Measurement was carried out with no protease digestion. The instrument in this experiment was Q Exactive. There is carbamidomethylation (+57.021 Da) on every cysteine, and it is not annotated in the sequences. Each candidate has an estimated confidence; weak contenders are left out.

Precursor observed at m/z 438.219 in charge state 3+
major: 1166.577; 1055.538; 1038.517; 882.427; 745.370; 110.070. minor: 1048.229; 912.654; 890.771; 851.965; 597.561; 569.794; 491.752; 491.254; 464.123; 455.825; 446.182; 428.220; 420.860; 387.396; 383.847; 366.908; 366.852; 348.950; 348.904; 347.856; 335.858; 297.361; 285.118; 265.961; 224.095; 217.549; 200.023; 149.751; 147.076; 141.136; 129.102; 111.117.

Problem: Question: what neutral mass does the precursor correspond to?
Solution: 1311.635 Da, which is the difference m/z − 1.00728 multiplied by 3.

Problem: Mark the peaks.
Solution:
| m/z | ion |
|---|---|
| 110.070 | Imm-H |
| 147.076 | y(2)+ |
| 446.182 | b(3)+ |
| 491.254 | b(8)++ |
| 745.370 | b(6)+ |
| 882.427 | b(7)+ |
| 1038.517 | b(9)+ |
| 1166.577 | b(10)+ |

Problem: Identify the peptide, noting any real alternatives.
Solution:
1. RECISVHVGQAG (near certain)

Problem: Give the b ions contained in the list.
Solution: b3, b6, b7, b8, b9 and b10.

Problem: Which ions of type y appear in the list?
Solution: y2.

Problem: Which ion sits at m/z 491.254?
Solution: The m/z 491.254 peak is b(8)++, meaning the first 8 residues (RECISVHV), charge 2+.

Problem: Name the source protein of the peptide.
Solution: Tubulin alpha-8 chain (TUBA8, Q9NY65), residues 2 to 13 (shared; other genes: 1).